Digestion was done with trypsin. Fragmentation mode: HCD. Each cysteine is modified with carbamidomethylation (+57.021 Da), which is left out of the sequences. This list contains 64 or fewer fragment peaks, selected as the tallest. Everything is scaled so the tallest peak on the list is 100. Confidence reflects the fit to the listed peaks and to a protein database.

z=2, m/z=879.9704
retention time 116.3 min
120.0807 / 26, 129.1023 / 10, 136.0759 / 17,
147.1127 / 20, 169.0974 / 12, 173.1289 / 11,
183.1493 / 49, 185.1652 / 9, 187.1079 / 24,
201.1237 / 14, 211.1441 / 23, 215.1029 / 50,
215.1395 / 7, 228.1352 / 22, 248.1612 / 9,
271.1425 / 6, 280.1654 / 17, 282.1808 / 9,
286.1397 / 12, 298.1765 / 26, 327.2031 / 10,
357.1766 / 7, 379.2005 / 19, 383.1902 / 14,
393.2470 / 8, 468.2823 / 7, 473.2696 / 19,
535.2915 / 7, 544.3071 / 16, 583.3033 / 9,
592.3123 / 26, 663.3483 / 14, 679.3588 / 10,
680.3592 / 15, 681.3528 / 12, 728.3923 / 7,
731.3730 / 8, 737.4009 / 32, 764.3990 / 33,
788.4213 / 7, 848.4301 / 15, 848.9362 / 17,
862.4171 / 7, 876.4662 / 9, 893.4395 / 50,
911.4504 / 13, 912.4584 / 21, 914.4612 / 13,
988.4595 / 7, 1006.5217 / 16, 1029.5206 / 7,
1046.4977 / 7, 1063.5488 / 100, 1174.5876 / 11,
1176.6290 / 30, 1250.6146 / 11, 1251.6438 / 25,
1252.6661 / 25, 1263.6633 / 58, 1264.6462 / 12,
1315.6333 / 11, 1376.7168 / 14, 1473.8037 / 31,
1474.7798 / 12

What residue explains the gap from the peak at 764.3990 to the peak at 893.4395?
Spacing 129.0405 -> glutamate (E), residue mass 129.0426.

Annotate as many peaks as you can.
129.1023	y1-H2O
147.1127	y1
169.0974	internal AP
173.1289	internal LS-CO
183.1493	internal PL-CO
187.1079	a2
201.1237	internal LS
211.1441	internal PL
215.1029	b2
248.1612	y2
280.1654	internal PLS-H2O
282.1808	internal APL
286.1397	b3
298.1765	internal PLS
379.2005	y3
383.1902	b4
468.2823	internal PLSLG
535.2915	y5
583.3033	b6
592.3123	y6
663.3483	y7
680.3592	y14-NH3^2+
728.3923	y15-H2O^2+
737.4009	y15^2+
764.3990	y8
893.4395	y9
1006.5217	y10
1063.5488	y11
1176.6290	y12
1263.6633	y13
1473.8037	y15

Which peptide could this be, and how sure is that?
DVAPLSLGIETAGGVMTK (99%)

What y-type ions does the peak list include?
y1, y2, y3, y5, y6, y7, y8, y9, y10, y11, y12, y13 and y15.

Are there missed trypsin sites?
Zero.

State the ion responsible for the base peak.
m/z: 1063.5488 | Ion: y11 | Description: the last 11 residues (GIETAGGVMTK), charge 1+

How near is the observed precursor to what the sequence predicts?
Calc. m/z 879.9689, error +1.7 ppm.